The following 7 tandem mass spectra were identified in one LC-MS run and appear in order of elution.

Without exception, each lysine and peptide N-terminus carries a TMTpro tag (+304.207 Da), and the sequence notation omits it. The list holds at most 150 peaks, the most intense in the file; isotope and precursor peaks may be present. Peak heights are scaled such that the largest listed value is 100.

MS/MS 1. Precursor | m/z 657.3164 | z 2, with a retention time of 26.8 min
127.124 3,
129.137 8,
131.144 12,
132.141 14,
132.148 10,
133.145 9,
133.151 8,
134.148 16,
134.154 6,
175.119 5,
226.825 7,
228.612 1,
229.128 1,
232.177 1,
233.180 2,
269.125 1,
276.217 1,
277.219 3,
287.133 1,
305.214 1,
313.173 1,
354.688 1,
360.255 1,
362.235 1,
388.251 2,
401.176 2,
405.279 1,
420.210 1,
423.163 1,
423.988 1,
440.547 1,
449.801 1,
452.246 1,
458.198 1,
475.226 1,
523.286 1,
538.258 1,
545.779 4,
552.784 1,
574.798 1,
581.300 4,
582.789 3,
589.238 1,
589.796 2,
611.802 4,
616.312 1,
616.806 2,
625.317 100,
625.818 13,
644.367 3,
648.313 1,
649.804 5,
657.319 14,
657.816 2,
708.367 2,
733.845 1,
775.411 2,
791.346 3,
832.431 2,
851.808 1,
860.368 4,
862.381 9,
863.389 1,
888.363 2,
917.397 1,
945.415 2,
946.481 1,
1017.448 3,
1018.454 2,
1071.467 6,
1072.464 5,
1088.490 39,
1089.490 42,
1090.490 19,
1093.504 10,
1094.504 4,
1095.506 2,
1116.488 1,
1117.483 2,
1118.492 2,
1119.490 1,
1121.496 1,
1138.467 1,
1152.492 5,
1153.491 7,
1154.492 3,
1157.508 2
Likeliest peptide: M[+15.9949]AGQMGNER (probable, 90%)
Calculated monoisotopic mass: 1312.6188 Da; Share of listed intensity explained: 53%; Backbone bonds with an ion: 5 of 8
Fragment ions:
127.124	reporter
129.137	reporter
131.144	reporter
132.141	reporter
132.148	reporter
133.145	reporter
133.151	reporter
134.148	reporter
134.154	reporter
175.119	y1
287.133	y2-NH3
305.214	cleaved tag
401.176	y3-NH3
452.246	b1
458.198	y4-NH3
475.226	y4
523.286	b2
589.238	y5-NH3
625.317	p-CH4SO^2
625.818	p-CH4SO^2 isotope
644.367	b4-CH4SO
648.313	p-H2O^2
657.319	p^2
657.816	p^2 isotope
708.367	b4
775.411	b5-CH4SO
791.346	y7
832.431	b6-CH4SO
862.381	y8
863.389	y8 isotope
1121.496	b8-H2O

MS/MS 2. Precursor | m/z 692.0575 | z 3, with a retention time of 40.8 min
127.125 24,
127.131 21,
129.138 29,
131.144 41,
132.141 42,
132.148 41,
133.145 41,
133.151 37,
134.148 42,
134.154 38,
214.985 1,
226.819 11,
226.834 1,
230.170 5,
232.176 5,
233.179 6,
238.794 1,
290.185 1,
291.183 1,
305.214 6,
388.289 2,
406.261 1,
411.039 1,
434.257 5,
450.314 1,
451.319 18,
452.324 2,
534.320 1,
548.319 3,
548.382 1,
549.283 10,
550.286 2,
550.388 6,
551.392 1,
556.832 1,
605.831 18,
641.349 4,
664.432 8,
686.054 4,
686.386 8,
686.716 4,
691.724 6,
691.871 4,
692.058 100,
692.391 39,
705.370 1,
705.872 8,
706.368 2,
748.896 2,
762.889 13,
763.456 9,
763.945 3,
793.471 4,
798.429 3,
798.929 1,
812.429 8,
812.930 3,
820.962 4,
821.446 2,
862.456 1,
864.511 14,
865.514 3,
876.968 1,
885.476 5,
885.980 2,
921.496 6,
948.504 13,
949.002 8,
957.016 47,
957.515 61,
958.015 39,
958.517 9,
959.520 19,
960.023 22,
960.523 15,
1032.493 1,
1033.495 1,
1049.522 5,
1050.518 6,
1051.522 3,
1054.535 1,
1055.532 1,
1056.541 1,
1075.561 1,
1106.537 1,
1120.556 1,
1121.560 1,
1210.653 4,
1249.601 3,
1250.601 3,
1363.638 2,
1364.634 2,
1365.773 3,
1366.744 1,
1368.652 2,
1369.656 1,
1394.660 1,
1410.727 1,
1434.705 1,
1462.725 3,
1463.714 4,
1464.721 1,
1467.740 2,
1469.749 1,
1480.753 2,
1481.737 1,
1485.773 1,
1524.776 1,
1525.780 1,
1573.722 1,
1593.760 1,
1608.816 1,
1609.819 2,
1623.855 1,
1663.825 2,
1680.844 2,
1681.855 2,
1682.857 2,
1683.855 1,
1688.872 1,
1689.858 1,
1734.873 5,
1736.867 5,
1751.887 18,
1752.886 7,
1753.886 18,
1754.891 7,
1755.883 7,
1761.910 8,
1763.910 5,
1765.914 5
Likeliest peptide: EDNKDAENVK (secure, 99%)
Calculated monoisotopic mass: 2073.1524 Da; Share of listed intensity explained: 58%; Backbone bonds with an ion: 8 of 9
Fragment ions:
127.125	reporter
127.131	reporter
129.138	reporter
131.144	reporter
132.141	reporter
132.148	reporter
133.145	reporter
133.151	reporter
134.148	reporter
134.154	reporter
305.214	cleaved tag
406.261	a1
434.257	b1
451.319	y1
452.324	y1 isotope
548.319	b4^2
549.283	b2
550.286	b2 isotope
550.388	y2
551.392	y2 isotope
605.831	b5^2
641.349	b6^2
664.432	y3
686.054	p-H2O^3
686.386	p-NH3^3
686.716	p-NH3^3 isotope
692.058	p^3
692.391	p^3 isotope
705.872	b7^2
706.368	b7^2 isotope
762.889	b8^2
793.471	y4
812.429	b9^2
812.930	b9^2 isotope
820.962	y9^2
864.511	y5
865.514	y5 isotope
1210.653	b5
1410.727	b7
1524.776	b8
1525.780	b8 isotope
1623.855	b9

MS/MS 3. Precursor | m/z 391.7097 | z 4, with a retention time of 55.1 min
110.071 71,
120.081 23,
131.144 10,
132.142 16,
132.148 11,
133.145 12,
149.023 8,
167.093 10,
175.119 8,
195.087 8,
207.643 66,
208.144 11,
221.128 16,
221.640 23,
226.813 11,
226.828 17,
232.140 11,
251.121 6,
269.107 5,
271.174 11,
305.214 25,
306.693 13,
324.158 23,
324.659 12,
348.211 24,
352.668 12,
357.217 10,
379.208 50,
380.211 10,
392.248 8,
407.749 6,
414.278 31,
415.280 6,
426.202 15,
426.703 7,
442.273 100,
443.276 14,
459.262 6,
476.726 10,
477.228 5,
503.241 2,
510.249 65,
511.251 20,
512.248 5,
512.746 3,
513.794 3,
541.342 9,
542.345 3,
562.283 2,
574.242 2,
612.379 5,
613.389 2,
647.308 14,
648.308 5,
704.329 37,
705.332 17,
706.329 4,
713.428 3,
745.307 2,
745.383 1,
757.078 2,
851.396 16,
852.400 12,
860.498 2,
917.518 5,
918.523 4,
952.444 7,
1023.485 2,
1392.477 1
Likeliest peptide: HVATFGHMFGR (secure, 99%)
Calculated monoisotopic mass: 1562.8101 Da; Share of listed intensity explained: 84%; Backbone bonds with an ion: 10 of 10
Fragment ions:
110.071	imm H
120.081	imm F
131.144	reporter
132.142	reporter
132.148	reporter
133.145	reporter
167.093	internal GH-CO
175.119	y1
195.087	internal GH
221.640	b1^2
232.140	y2
269.107	internal HM
271.174	b2^2
305.214	cleaved tag
306.693	b3^2
324.158	y5^2
324.659	y5^2 isotope
348.211	b4-H2O^2
352.668	y6^2
357.217	b4^2
379.208	y3
380.211	y3 isotope
414.278	a1
415.280	a1 isotope
426.202	y7^2
426.703	y7^2 isotope
442.273	b1
443.276	b1 isotope
459.262	b6^2
476.726	y8^2
477.228	y8^2 isotope
503.241	y9-H2O^2
510.249	y4
511.251	y4 isotope
512.248	y9^2
512.746	y9^2 isotope
541.342	b2
542.345	b2 isotope
612.379	b3
647.308	y5
648.308	y5 isotope
704.329	y6
705.332	y6 isotope
706.329	y6 2nd isotope
713.428	b4
851.396	y7
852.400	y7 isotope
860.498	b5
917.518	b6
918.523	b6 isotope
952.444	y8
1023.485	y9

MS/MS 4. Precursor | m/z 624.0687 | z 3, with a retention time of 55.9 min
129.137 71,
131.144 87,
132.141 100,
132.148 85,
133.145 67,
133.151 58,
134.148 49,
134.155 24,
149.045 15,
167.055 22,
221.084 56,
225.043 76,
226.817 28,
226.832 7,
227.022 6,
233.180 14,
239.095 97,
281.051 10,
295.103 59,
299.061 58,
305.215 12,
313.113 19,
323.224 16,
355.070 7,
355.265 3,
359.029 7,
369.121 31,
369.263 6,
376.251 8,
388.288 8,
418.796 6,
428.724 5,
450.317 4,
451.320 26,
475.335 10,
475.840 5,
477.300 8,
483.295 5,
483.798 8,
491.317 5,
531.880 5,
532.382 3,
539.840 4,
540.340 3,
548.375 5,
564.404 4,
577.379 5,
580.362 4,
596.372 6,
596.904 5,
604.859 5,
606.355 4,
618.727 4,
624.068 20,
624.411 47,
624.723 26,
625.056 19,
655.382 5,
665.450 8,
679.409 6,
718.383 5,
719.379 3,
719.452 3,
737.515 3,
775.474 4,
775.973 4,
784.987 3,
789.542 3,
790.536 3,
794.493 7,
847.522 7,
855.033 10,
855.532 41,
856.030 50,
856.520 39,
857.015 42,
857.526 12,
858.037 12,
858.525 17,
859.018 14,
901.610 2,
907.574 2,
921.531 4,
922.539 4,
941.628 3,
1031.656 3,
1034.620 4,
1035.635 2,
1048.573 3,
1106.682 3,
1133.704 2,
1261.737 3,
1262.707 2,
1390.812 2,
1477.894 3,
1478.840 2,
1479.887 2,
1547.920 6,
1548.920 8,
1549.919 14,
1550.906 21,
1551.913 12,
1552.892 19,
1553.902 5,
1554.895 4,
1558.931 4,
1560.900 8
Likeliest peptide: KVLLENNK (probable, 90%)
Calculated monoisotopic mass: 1869.1869 Da; Share of listed intensity explained: 36%; Backbone bonds with an ion: 6 of 7
Fragment ions:
129.137	reporter
131.144	reporter
132.141	reporter
132.148	reporter
133.145	reporter
133.151	reporter
134.148	reporter
134.155	reporter
305.215	cleaved tag
369.263	b1^2
418.796	b2^2
451.320	y1
475.335	b3^2
475.840	b3^2 isotope
531.880	b4^2
532.382	b4^2 isotope
624.068	p^3
679.409	y3
737.515	b1
921.531	y5
922.539	y5 isotope
1034.620	y6

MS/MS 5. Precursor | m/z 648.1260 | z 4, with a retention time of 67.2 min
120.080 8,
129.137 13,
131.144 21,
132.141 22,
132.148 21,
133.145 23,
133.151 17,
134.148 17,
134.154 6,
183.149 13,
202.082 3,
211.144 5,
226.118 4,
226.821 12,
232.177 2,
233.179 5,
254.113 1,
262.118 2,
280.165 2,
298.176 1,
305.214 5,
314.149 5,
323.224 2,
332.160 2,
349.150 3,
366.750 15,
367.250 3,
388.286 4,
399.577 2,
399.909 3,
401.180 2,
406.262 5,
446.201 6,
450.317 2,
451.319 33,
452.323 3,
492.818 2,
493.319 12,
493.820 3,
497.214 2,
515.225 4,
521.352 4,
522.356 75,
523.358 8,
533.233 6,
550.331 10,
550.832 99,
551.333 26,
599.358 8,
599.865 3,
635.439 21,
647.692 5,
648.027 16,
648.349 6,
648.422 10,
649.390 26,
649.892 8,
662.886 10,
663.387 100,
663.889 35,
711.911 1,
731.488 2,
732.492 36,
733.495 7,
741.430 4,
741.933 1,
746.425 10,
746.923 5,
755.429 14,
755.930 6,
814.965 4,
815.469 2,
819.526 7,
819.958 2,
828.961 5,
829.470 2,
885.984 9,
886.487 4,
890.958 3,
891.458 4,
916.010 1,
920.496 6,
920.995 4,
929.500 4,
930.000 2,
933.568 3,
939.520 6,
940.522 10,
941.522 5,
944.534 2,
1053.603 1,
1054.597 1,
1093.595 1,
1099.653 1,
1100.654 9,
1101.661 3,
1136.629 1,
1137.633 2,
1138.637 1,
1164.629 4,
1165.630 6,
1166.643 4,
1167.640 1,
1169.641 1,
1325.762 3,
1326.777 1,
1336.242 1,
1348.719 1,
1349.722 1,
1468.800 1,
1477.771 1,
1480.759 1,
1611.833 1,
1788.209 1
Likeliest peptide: TFKDPQPSFNSPIAK (secure, 99%)
Calculated monoisotopic mass: 2588.4784 Da; Share of listed intensity explained: 79%; Backbone bonds with an ion: 13 of 14
Fragment ions:
120.080	imm F
129.137	reporter
131.144	reporter
132.141	reporter
132.148	reporter
133.145	reporter
133.151	reporter
134.148	reporter
134.154	reporter
183.149	internal PI-CO
202.082	internal NS
211.144	internal PI
226.118	internal PQ
262.118	internal FN
280.165	internal SPI-H2O
298.176	internal SPI
305.214	cleaved tag
314.149	internal PSF-H2O
332.160	internal PSF
349.150	internal SFN
366.750	y4^2
367.250	y4^2 isotope
406.262	b1
446.201	internal PSFN
451.319	y1
452.323	y1 isotope
493.319	b3^2
493.820	b3^2 isotope
522.356	y2
523.358	y2 isotope
533.233	internal PSFNS
550.832	b4^2
551.333	b4^2 isotope
599.358	b5^2
599.865	b5^2 isotope
635.439	y3
663.387	b6^2
663.889	b6^2 isotope
711.911	b7^2
732.492	y4
733.495	y4 isotope
746.425	b8-H2O^2
746.923	b8-H2O^2 isotope
755.429	b8^2
755.930	b8^2 isotope
819.526	y5
819.958	b9-H2O^2
828.961	b9^2
885.984	b10^2
886.487	b10^2 isotope
920.496	b11-H2O^2
920.995	b11-H2O^2 isotope
929.500	b11^2
930.000	b11^2 isotope
933.568	y6
1100.654	b4
1101.661	b4 isotope
1325.762	b6
1326.777	b6 isotope

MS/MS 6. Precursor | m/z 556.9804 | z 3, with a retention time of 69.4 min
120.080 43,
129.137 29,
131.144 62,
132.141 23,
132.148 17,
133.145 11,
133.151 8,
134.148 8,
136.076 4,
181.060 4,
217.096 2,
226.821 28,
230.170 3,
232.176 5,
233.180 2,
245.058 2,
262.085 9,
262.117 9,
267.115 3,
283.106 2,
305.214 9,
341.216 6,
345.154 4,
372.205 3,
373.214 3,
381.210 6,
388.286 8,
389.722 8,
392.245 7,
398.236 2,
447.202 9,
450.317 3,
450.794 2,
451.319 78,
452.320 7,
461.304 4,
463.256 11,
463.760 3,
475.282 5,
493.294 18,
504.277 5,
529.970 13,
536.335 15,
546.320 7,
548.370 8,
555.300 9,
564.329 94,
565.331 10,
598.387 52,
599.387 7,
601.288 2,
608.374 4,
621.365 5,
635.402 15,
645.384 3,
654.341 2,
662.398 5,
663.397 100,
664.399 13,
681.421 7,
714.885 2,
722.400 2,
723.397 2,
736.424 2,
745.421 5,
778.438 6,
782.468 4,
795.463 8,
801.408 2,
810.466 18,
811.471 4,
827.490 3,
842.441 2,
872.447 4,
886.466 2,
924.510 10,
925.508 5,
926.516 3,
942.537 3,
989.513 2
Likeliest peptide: STAVFNM[+15.9949]FK (secure, 99%)
Calculated monoisotopic mass: 1667.9202 Da; Share of listed intensity explained: 79%; Backbone bonds with an ion: 8 of 8
Fragment ions:
120.080	imm F
129.137	reporter
131.144	reporter
132.141	reporter
132.148	reporter
133.145	reporter
133.151	reporter
134.148	reporter
262.085	internal NM[+15.9949]
262.117	internal FN
305.214	cleaved tag
341.216	y3-CH4SO^2
373.214	y3^2
392.245	b1
451.319	y1
452.320	y1 isotope
475.282	b2-H2O
493.294	b2
536.335	a3
546.320	b3-H2O
564.329	b3
565.331	b3 isotope
598.387	y2
599.387	y2 isotope
635.402	a4
645.384	b4-H2O
663.397	b4
664.399	b4 isotope
681.421	y3-CH4SO
745.421	y3
782.468	a5
795.463	y4-CH4SO
810.466	b5
811.471	b5 isotope
842.441	y4-NH3
924.510	b6
925.508	b6 isotope
926.516	b6 2nd isotope
942.537	y5-CH4SO
989.513	y5-NH3

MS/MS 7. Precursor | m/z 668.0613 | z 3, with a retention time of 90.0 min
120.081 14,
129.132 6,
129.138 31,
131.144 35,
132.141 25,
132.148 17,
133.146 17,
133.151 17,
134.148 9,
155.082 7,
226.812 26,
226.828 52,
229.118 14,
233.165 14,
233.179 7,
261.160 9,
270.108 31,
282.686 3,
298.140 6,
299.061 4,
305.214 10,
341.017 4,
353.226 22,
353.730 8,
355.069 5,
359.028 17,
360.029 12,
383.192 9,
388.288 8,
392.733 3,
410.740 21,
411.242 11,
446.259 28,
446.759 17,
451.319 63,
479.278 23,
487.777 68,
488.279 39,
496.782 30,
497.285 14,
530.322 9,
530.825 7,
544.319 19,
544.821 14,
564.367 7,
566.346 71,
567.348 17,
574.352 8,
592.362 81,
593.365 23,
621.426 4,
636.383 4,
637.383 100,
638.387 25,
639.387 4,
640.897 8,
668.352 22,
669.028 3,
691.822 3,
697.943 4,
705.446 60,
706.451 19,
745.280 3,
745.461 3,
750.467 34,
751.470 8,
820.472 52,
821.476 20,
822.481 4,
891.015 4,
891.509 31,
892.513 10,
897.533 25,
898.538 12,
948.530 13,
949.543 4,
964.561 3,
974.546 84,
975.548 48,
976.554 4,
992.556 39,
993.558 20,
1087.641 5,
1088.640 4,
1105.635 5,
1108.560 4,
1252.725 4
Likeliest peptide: SSILDATIFLADK (secure, 99%)
Calculated monoisotopic mass: 2001.1643 Da; Share of listed intensity explained: 65%; Backbone bonds with an ion: 11 of 12
Fragment ions:
120.081	imm F
129.132	reporter
129.138	reporter
131.144	reporter
132.141	reporter
132.148	reporter
133.146	reporter
133.151	reporter
134.148	reporter
229.118	internal LD
233.165	internal IF-CO
261.160	internal IF
305.214	cleaved tag
451.319	y1
479.278	b2
564.367	a3
566.346	y2
567.348	y2 isotope
574.352	b3-H2O
592.362	b3
593.365	b3 isotope
637.383	y3
638.387	y3 isotope
639.387	y3 2nd isotope
705.446	b4
706.451	b4 isotope
750.467	y4
751.470	y4 isotope
820.472	b5
821.476	b5 isotope
822.481	b5 2nd isotope
891.509	b6
892.513	b6 isotope
897.533	y5
898.538	y5 isotope
964.561	a7
974.546	b7-H2O
975.548	b7-H2O isotope
976.554	b7-H2O 2nd isotope
992.556	b7
993.558	b7 isotope
1105.635	b8

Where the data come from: Enzyme: trypsin. Which instrument? Orbitrap Fusion Lumos.